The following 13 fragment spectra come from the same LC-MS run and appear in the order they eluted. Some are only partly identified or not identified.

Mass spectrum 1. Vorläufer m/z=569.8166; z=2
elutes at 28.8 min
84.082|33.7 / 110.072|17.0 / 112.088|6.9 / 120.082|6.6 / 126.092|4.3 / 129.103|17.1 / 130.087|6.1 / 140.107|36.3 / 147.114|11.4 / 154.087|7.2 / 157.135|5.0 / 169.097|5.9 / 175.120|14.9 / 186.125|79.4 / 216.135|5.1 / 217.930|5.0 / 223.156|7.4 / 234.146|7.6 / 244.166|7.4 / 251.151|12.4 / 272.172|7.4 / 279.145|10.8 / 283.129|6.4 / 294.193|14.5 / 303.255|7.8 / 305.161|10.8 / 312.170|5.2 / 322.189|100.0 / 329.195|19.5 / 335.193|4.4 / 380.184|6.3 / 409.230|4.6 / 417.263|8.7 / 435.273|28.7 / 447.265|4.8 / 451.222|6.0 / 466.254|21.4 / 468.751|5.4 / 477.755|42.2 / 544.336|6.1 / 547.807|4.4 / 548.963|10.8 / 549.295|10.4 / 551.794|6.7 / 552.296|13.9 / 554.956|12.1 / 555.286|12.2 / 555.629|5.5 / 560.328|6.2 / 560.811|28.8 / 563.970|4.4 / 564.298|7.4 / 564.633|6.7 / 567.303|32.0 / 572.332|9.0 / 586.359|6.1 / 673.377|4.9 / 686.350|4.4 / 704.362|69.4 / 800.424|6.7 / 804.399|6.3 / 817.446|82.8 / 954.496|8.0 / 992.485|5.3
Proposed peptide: K[Propionyl]HLHTHGPR (confidence 0.80); or [Propionyl]-KHLHTHGPR (confidence 0.10)
The fragments leave the site open.
Protein match: Transcriptional repressor protein YY1 (YY1, P25490); Position in protein: 315-323; Measured neutral mass: 1137.619 Da
Assigned peaks (top candidate): 110.072 imm(H), 112.088 imm(R-NH3), 157.135 a1+, 175.120 y1+, 223.156 internal HL-CO, 251.151 internal HL, 272.172 y2+, 294.193 a2+, 305.161 b2-NH3+, 312.170 y3-NH3+, 322.189 b2+, 329.195 y3+, 409.230 y7++, 417.263 b3-H2O+, 435.273 b3+, 466.254 y4+, 468.751 y8-H2O++, 477.755 y8++, 544.336 a4+, 549.295 y5-H2O+, 560.811 precursor-H2O++, 567.303 y5+, 572.332 b4+, 673.377 b5+, 686.350 y6-H2O+, 704.362 y6+, 800.424 y7-NH3+, 817.446 y7+

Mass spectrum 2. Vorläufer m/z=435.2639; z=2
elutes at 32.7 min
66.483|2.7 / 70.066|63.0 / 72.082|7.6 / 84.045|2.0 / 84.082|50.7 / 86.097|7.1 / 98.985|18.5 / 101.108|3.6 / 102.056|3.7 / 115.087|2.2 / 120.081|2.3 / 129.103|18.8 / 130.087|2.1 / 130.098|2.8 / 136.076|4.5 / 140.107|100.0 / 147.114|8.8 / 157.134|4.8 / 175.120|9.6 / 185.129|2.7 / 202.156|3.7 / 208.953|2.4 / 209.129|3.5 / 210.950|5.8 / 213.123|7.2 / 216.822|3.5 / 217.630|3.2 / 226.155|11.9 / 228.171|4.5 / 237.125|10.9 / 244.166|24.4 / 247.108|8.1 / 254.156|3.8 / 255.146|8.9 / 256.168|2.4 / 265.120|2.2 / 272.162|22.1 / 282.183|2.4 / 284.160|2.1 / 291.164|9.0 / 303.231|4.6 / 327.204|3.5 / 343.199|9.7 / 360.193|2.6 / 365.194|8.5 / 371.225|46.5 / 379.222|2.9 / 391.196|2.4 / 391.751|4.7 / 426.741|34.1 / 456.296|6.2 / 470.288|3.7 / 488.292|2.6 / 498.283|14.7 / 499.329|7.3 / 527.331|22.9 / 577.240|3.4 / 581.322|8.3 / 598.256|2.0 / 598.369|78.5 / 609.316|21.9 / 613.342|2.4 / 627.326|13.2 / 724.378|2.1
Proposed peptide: SK[Propionyl]AAK[Propionyl]PR (confidence 0.90)
Monoisotopic mass: 868.5131 Da; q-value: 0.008; Protein match: Core histone macro-H2A.2 (MACROH2A2, Q9P0M6); Position in protein: 149-155; Measured neutral mass: 868.513 Da
Assigned peaks: 70.066 imm(P), 175.120 y1+, 244.166 a2+, 255.146 y2-NH3+, 272.162 b2+, 291.164 b5-NH3++, 327.204 internal K[Propionyl]AA, 343.199 b3+, 391.751 y6++, 456.296 y3+, 527.331 y4+, 581.322 b5-NH3+, 598.369 y5+

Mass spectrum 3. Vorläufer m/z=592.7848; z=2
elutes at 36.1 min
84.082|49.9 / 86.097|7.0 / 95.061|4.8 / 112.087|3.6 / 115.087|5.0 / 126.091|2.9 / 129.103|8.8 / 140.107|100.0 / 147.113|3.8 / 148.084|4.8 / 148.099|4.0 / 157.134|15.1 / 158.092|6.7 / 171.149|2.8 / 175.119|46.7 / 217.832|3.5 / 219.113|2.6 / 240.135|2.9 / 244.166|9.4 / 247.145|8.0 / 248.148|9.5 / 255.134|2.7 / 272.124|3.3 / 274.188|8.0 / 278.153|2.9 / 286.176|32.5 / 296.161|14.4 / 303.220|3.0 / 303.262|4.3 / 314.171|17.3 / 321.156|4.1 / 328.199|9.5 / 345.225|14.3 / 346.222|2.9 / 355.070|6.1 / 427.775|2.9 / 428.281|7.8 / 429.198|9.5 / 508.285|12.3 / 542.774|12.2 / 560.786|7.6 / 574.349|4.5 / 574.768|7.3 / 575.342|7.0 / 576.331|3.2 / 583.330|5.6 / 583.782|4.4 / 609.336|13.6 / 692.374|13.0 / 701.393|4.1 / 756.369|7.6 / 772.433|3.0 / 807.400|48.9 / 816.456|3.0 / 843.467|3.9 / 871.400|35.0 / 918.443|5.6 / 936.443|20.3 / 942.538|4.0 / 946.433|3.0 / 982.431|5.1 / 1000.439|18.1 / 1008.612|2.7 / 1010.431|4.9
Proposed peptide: K[Propionyl]EDM[Oxidation]TYAVR (confidence 0.80); or [Propionyl]-KEDM[Oxidation]TYAVR (confidence 0.10)
The fragments leave the site open.
Protein match: Serine/arginine-rich splicing factor 1 (SRSF1, Q07955); Position in protein: 165-173; Measured neutral mass: 1183.555 Da
Assigned peaks (top candidate): 112.087 imm(R-NH3), 157.134 a1+, 158.092 y1-NH3+, 175.119 y1+, 274.188 y2+, 286.176 a2+, 296.161 b2-H2O+, 314.171 b2+, 328.199 y3-NH3+, 345.225 y3+, 429.198 b3+, 508.285 y4+, 560.786 precursor-CH4SO++, 583.782 precursor-H2O++, 609.336 y5+, 692.374 y6-CH4SO+, 756.369 y6+, 807.400 y7-CH4SO+, 871.400 y7+, 936.443 y8-CH4SO+, 982.431 y8-H2O+, 1000.439 y8+

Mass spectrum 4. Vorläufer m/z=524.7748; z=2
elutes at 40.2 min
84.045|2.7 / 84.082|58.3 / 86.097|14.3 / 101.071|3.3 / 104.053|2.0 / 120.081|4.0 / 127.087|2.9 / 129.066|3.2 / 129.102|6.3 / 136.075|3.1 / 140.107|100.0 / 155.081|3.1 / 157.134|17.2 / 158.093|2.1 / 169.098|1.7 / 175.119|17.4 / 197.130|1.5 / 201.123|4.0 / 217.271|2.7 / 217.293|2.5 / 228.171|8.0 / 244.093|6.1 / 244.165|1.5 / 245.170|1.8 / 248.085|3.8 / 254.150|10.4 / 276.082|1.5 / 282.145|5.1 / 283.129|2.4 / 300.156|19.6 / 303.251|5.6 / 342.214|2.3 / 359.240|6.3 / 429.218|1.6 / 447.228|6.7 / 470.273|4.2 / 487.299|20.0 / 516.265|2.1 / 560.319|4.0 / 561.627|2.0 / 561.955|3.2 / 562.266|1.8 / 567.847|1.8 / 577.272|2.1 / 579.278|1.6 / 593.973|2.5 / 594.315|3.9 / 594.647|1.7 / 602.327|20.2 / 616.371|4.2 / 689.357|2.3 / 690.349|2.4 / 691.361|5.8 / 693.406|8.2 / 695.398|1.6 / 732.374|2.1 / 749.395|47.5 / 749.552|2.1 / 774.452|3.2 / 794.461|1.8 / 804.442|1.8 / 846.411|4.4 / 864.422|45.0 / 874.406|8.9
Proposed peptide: K[Propionyl]DFDQK[Propionyl]R (confidence 0.65); or [Propionyl]-KDFDQK[Propionyl]R (confidence 0.25)
The fragments leave the site open.
Protein match: Ribosomal oxygenase 2 (RIOX2, Q8IUF8); Position in protein: 126-132; Measured neutral mass: 1047.535 Da
Assigned peaks (top candidate): 84.045 imm(Q-NH3), 101.071 imm(Q), 120.081 imm(F), 157.134 a1+, 158.093 y1-NH3+, 175.119 y1+, 244.093 internal DQ, 282.145 b2-H2O+, 283.129 b2-NH3+, 300.156 b2+, 342.214 y2-NH3+, 359.240 y2+, 429.218 b3-H2O+, 447.228 b3+, 470.273 y3-NH3+, 487.299 y3+, 516.265 precursor-NH3++, 602.327 y4+, 732.374 y5-NH3+, 749.395 y5+, 846.411 y6-H2O+, 864.422 y6+

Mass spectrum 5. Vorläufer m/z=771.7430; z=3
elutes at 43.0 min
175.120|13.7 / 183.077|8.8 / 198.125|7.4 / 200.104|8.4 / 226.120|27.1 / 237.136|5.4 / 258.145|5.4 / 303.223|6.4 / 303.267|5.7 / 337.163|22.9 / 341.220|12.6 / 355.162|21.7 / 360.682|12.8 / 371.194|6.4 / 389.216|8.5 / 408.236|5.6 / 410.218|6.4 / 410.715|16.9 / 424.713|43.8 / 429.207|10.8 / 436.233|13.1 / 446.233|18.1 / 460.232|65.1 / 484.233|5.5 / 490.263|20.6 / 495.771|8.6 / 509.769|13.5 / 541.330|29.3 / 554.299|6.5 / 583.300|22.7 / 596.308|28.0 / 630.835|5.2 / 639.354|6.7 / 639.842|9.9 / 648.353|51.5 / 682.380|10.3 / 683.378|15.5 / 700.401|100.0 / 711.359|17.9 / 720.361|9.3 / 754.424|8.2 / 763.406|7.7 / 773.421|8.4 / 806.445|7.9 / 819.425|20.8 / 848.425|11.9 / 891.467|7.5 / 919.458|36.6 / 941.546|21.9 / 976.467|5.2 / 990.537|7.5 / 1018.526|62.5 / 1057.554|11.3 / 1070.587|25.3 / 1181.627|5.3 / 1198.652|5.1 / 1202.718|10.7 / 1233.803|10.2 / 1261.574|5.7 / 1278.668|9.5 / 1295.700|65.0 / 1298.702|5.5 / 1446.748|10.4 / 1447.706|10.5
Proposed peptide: AQHVFQHAVPQEGK[Propionyl]PITNQK (confidence 0.90)
Monoisotopic mass: 2312.2026 Da; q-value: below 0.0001; Protein match: Bleomycin hydrolase (BLMH, Q13867); Position in protein: 49-68; Measured neutral mass: 2312.207 Da
Assigned peaks: 183.077 b2-NH3+, 198.125 internal PQ-CO, 200.104 b2+, 226.120 internal PQ, 237.136 internal HV, 258.145 y2-NH3+, 337.163 b3+, 355.162 internal PQE, 371.194 internal EGK[Propionyl], 389.216 y3+, 408.236 a4+, 424.713 b7++, 436.233 b4+, 460.232 b8++, 484.233 internal FQHA, 490.263 y4+, 509.769 b9++, 554.299 internal PITNQ, 583.300 b5+, 596.308 internal PQEGK[Propionyl], 639.354 y11-H2O++, 639.842 y11-NH3++, 648.353 y11++, 683.378 y6-NH3+, 700.401 y6+, 711.359 b6+, 848.425 b7+, 891.467 a8+, 919.458 b8+, 941.546 y8+, 990.537 a9+, 1018.526 b9+, 1070.587 y9+, 1181.627 y10-NH3+, 1198.652 y10+, 1278.668 y11-NH3+, 1295.700 y11+

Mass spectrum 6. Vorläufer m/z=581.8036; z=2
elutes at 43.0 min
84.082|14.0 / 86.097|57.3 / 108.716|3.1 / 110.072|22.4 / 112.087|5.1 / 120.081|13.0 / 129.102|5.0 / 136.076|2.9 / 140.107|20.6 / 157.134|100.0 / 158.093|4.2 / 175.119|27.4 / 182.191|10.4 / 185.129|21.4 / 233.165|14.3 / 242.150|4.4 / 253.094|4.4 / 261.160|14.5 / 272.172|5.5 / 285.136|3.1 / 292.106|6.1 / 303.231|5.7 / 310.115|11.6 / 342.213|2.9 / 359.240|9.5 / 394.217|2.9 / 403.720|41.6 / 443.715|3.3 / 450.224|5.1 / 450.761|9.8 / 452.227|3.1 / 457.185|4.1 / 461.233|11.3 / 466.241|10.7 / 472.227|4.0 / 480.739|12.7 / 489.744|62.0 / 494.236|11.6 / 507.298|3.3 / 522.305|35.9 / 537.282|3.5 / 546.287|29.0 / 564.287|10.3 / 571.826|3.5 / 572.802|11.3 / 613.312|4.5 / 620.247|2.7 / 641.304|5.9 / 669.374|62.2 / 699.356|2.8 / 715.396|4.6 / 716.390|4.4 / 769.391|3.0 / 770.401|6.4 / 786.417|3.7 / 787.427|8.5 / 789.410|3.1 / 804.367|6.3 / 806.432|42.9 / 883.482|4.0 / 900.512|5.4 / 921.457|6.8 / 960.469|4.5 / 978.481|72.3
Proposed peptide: AIGDHFYK[Propionyl]R (confidence 0.90)
Monoisotopic mass: 1161.5931 Da; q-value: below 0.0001; Protein match: Protein phosphatase 1G (PPM1G, O15355); Position in protein: 399-407; Measured neutral mass: 1161.593 Da
Assigned peaks: 86.097 imm(L/I), 110.072 imm(H), 112.087 imm(R-NH3), 120.081 imm(F), 136.076 imm(Y), 157.134 a2+, 158.093 y1-NH3+, 175.119 y1+, 185.129 b2+, 242.150 b3+, 253.094 internal DH, 285.136 internal HF, 310.115 internal GDH, 342.213 y2-NH3+, 359.240 y2+, 403.720 y5++, 452.227 y6-H2O++, 457.185 internal GDHF, 461.233 y6++, 466.241 a5+, 480.739 y7-H2O++, 489.744 y7++, 494.236 b5+, 522.305 y3+, 537.282 y8-H2O++, 546.287 y8++, 572.802 precursor-H2O++, 613.312 a6+, 641.304 b6+, 669.374 y4+, 789.410 y5-NH3+, 804.367 b7+, 806.432 y5+, 921.457 y6+, 960.469 y7-H2O+, 978.481 y7+

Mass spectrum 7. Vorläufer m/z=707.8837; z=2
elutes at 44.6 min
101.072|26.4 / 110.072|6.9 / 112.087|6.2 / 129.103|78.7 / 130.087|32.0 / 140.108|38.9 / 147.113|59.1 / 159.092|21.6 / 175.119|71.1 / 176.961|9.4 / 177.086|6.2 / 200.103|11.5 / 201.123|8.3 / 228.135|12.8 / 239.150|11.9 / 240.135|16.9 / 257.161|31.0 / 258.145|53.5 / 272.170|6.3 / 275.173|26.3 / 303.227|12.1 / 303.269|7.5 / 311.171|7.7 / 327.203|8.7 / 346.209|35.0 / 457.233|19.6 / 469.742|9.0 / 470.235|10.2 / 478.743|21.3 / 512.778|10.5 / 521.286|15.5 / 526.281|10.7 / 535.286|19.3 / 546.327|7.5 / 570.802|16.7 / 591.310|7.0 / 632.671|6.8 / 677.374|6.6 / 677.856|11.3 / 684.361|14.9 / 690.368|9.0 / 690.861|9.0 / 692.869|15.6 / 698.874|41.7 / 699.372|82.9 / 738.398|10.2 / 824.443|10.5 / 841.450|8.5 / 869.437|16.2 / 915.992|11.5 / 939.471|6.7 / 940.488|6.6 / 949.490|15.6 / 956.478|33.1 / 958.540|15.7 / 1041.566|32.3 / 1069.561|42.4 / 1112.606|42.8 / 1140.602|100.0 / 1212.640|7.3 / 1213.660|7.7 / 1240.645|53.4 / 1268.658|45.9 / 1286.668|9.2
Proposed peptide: WNRPK[Propionyl]MSLAQK (confidence 0.90)
Monoisotopic mass: 1413.7551 Da; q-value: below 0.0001; Protein match: Large ribosomal subunit protein uL18 (RPL5, P46777); Position in protein: 266-276; Measured neutral mass: 1413.753 Da
Assigned peaks: 101.072 imm(Q), 112.087 imm(R-NH3), 129.103 y1-H2O+, 130.087 y1-NH3+, 147.113 y1+, 159.092 imm(W), 200.103 internal AQ, 201.123 internal SL, 257.161 y2-H2O+, 258.145 y2-NH3+, 275.173 y2+, 346.209 y3+, 457.233 b3+, 469.742 b7-H2O++, 470.235 b7-NH3++, 478.743 b7++, 526.281 b8-H2O++, 535.286 b8++, 546.327 y5+, 570.802 b9++, 677.374 y6+, 698.874 precursor-H2O++, 699.372 precursor-NH3++, 738.398 b5+, 841.450 a6+, 869.437 b6+, 956.478 b7+, 958.540 y8+, 1041.566 a8+, 1069.561 b8+, 1112.606 a9+, 1140.602 b9+, 1268.658 b10+

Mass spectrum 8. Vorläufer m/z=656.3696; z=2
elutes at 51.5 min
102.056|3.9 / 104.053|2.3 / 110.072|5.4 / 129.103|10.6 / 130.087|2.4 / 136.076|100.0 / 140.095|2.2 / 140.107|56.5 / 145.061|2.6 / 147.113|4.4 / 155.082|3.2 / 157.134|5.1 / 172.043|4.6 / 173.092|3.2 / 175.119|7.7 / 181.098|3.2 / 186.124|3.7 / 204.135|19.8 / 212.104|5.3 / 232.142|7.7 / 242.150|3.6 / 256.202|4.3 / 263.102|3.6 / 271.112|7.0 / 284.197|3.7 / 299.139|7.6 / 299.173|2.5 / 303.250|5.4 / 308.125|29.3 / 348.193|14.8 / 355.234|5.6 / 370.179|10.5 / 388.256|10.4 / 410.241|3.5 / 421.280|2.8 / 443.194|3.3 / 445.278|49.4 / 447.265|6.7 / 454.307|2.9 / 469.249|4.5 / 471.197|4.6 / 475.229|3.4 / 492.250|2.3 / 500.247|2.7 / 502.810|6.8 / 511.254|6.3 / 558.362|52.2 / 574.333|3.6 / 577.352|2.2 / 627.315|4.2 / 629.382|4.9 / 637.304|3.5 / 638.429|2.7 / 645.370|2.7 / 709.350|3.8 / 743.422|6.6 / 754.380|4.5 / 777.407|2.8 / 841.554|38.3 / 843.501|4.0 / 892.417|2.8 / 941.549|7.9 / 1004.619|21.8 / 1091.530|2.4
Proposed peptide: SGYYK[Propionyl]VLGK[Propionyl]GK (confidence 0.90)
Monoisotopic mass: 1310.7234 Da; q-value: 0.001; Protein match: Large ribosomal subunit protein uL15 (RPL27A, P46776); Position in protein: 106-116; Measured neutral mass: 1310.725 Da
Assigned peaks: 129.103 y1-H2O+, 130.087 y1-NH3+, 136.076 imm(Y), 145.061 b2+, 147.113 y1+, 186.124 y2-H2O+, 204.135 y2+, 242.150 internal GK[Propionyl], 256.202 internal K[Propionyl]V-CO, 284.197 internal K[Propionyl]V, 299.173 internal GK[Propionyl]G, 308.125 b3+, 348.193 internal YK[Propionyl], 355.234 internal LGK[Propionyl], 388.256 y3+, 421.280 y7++, 445.278 y4+, 454.307 internal K[Propionyl]VLG, 502.810 y8++, 511.254 internal YYK[Propionyl], 558.362 y5+, 637.304 b5-H2O+, 754.380 b6+, 841.554 y7+, 1004.619 y8+

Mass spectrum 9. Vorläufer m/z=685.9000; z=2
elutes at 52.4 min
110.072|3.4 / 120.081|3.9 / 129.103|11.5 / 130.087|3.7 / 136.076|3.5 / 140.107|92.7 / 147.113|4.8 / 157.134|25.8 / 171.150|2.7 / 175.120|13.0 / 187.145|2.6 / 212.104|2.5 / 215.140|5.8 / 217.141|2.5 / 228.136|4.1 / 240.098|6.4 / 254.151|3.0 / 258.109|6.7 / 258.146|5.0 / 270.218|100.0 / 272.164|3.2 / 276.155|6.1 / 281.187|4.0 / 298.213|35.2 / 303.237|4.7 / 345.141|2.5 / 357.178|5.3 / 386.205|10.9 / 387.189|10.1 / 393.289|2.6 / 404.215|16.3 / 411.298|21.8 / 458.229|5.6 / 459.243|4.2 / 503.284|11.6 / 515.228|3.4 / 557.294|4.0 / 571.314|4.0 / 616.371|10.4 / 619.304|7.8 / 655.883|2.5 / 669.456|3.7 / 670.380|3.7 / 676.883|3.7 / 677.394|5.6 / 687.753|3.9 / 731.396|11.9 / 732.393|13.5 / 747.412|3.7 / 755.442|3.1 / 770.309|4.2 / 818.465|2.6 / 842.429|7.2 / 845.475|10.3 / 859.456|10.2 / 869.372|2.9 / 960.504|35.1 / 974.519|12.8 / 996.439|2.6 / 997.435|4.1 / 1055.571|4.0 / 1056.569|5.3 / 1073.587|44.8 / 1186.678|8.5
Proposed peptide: K[Propionyl]LLTQDLVQEK (confidence 0.85); or another sequence or form (confidence 0.15)
Monoisotopic mass: 1369.7817 Da; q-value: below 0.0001; Measured neutral mass: 1369.785 Da
Assigned peaks: 129.103 y1-H2O+, 130.087 y1-NH3+, 147.113 y1+, 157.134 a1+, 187.145 internal LT-CO, 215.140 internal LT, 228.136 internal VQ, 240.098 internal QE-H2O, 258.109 internal QE, 258.146 y2-H2O+, 270.218 a2+, 276.155 y2+, 281.187 b2-NH3+, 298.213 b2+, 345.141 internal TQD, 357.178 internal QDL, 386.205 y3-H2O+, 387.189 y3-NH3+, 393.289 b3-H2O+, 404.215 y3+, 411.298 b3+, 458.229 internal LTQD, 503.284 y4+, 616.371 y5+, 677.394 precursor-NH3++, 731.396 y6+, 842.429 y7-NH3+, 859.456 y7+, 960.504 y8+, 1055.571 y9-H2O+, 1056.569 y9-NH3+, 1073.587 y9+, 1186.678 y10+

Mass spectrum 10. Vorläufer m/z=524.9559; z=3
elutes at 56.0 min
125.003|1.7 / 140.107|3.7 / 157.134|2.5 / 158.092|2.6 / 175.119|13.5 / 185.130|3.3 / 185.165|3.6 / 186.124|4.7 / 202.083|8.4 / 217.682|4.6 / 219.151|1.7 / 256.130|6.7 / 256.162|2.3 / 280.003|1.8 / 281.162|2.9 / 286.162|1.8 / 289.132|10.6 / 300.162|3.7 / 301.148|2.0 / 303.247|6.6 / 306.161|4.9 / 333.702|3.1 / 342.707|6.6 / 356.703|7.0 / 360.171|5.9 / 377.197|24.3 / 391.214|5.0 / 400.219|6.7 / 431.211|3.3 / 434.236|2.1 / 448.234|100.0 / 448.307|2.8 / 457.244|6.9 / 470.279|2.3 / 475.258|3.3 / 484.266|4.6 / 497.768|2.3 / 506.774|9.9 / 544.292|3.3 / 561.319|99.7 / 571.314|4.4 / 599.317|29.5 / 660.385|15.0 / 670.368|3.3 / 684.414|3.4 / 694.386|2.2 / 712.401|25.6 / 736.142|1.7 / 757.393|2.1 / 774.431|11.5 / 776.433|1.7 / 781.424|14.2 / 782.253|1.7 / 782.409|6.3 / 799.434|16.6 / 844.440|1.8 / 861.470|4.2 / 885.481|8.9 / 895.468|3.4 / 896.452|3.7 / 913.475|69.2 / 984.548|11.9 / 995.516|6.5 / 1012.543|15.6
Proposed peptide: [Propionyl]-KREELSNVLAAMR (confidence 0.80); or K[Propionyl]REELSNVLAAMR (confidence 0.10)
The fragments leave the site open.
Protein match: Large ribosomal subunit protein eL36 (RPL36, Q9Y3U8); Position in protein: 86-98; Measured neutral mass: 1571.846 Da
Assigned peaks (top candidate): 157.134 a1+, 158.092 y1-NH3+, 175.119 y1+, 185.130 b1+, 202.083 internal SN, 281.162 y5++, 289.132 y2-NH3+, 300.162 b4++, 306.161 y2+, 356.703 b5++, 360.171 y3-NH3+, 377.197 y3+, 391.214 b6-H2O++, 400.219 b6++, 431.211 y4-NH3+, 448.234 y4+, 457.244 b7++, 470.279 b3+, 497.768 b8-H2O++, 506.774 b8++, 544.292 y5-NH3+, 561.319 y5+, 599.317 b4+, 660.385 y6+, 694.386 b5-H2O+, 712.401 b5+, 774.431 y7+, 781.424 b6-H2O+, 782.409 b6-NH3+, 799.434 b6+, 844.440 y8-NH3+, 861.470 y8+, 885.481 a7+, 895.468 b7-H2O+, 896.452 b7-NH3+, 913.475 b7+, 984.548 a8+, 995.516 b8-NH3+, 1012.543 b8+

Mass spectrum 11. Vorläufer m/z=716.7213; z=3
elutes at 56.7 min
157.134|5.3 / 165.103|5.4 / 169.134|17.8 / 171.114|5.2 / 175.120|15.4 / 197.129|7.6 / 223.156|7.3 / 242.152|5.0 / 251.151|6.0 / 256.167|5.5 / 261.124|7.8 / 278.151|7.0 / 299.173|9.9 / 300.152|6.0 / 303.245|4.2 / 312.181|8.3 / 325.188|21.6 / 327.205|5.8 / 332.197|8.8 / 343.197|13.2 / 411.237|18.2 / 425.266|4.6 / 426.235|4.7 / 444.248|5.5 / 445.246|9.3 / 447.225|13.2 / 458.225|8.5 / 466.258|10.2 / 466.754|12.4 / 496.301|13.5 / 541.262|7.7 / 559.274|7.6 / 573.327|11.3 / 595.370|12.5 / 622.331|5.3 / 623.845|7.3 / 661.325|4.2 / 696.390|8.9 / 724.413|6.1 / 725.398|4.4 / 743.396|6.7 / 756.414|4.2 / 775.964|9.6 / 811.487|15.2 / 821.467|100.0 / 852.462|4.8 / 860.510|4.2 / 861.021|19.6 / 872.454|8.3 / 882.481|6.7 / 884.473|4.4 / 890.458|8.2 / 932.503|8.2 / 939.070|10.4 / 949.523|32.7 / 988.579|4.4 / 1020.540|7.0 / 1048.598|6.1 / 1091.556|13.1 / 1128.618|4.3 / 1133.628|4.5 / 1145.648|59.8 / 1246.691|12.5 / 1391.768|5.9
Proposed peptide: HIGISFTPK[Propionyl]EVGEHVVSVR selected as M+1 (confidence 0.30); or another sequence or form (confidence 0.70)
Measured neutral mass: 2147.142 Da (M+1 peak)
Assigned peaks: 175.120 y1+, 223.156 a2+, 251.151 b2+, 696.390 y12++, 756.414 b7+, 882.481 y8+, 1391.768 y12+

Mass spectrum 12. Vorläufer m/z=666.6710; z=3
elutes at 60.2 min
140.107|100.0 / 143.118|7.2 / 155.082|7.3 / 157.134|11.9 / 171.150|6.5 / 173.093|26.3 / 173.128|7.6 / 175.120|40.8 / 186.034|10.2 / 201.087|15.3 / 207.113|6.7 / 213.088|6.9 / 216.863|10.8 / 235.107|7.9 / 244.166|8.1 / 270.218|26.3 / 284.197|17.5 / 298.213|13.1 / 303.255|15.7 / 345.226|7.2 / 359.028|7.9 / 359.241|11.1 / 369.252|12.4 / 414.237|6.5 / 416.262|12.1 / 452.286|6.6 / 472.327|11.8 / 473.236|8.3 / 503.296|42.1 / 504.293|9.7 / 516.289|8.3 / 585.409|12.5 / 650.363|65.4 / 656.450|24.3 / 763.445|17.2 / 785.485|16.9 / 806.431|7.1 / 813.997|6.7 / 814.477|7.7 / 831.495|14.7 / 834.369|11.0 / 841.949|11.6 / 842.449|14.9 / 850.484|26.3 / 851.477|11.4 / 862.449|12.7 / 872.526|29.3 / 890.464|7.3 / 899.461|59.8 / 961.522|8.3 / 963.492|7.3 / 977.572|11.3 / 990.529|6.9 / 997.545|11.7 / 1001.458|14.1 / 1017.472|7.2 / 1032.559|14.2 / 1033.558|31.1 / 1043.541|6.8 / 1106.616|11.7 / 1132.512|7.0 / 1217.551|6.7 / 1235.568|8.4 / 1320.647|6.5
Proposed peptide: AEDSEREK[Propionyl]FSLFSAAVR (confidence 0.90)
Monoisotopic mass: 1996.9854 Da; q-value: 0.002; Protein match: Mitochondrial potassium channel (CCDC51, Q96ER9); Position in protein: 171-187; Measured neutral mass: 1996.991 Da
Assigned peaks: 173.093 a2+, 175.120 y1+, 201.087 b2+, 345.226 y3+, 416.262 y4+, 503.296 y5+, 650.363 y6+, 763.445 y7+, 841.949 y14++, 842.449 y14++ 13C, 850.484 y8+, 890.464 y15-H2O++, 899.461 y15++, 997.545 y9+, 1001.458 b8+, 1217.551 b10-H2O+, 1235.568 b10+

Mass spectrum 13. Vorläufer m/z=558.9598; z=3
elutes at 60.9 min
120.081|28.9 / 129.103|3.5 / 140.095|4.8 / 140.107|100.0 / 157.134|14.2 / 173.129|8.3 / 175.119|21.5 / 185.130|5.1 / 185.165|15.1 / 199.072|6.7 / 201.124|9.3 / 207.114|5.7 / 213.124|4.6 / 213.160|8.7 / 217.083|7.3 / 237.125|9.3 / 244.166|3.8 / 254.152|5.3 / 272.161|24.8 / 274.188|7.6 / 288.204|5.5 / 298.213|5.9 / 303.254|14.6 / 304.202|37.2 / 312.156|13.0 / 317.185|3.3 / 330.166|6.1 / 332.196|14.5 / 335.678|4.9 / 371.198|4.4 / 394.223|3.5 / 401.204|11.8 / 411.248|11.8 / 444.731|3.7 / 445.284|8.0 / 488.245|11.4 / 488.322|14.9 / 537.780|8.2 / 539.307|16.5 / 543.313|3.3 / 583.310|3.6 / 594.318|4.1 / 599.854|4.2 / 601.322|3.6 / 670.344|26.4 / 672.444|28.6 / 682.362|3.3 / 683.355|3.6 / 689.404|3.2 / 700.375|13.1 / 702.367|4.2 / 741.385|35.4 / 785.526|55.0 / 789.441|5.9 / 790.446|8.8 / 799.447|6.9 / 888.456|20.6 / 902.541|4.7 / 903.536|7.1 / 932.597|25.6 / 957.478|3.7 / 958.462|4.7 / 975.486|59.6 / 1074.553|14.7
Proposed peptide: SK[Propionyl]ESLVSFAMQHVR (confidence 0.90)
Monoisotopic mass: 1673.8559 Da; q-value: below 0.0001; Protein match: DnaJ homolog subfamily C member 10 (DNAJC10, Q8IXB1); Position in protein: 221-234; Measured neutral mass: 1673.858 Da
Assigned peaks: 120.081 imm(F), 173.129 internal SL-CO, 175.119 y1+, 185.165 internal LV-CO, 199.072 internal ES-H2O, 201.124 internal SL, 213.160 internal LV, 217.083 internal ES, 244.166 a2+, 254.152 b2-H2O+, 272.161 b2+, 274.188 y2+, 312.156 internal ESL-H2O, 330.166 internal ESL, 335.678 y5++, 371.198 y6++, 394.223 y3-NH3+, 401.204 b3+, 411.248 y3+, 444.731 y7++, 537.780 y9++, 539.307 y4+, 583.310 b5-H2O+, 594.318 y10++, 601.322 b5+, 670.344 y5+, 683.355 b6-NH3+, 702.367 y12++, 741.385 y6+, 888.456 y7+, 957.478 y8-H2O+, 958.462 y8-NH3+, 975.486 y8+, 1074.553 y9+

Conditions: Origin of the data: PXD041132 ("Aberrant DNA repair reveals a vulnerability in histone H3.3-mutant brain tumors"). Organism: Homo sapiens. Conditions of this sample: strain: U2OS; material: cells (histone gel bands from total extract). Digestion enzyme: trypsin. Spectra were recorded on Q Exactive HF using HCD fragmentation.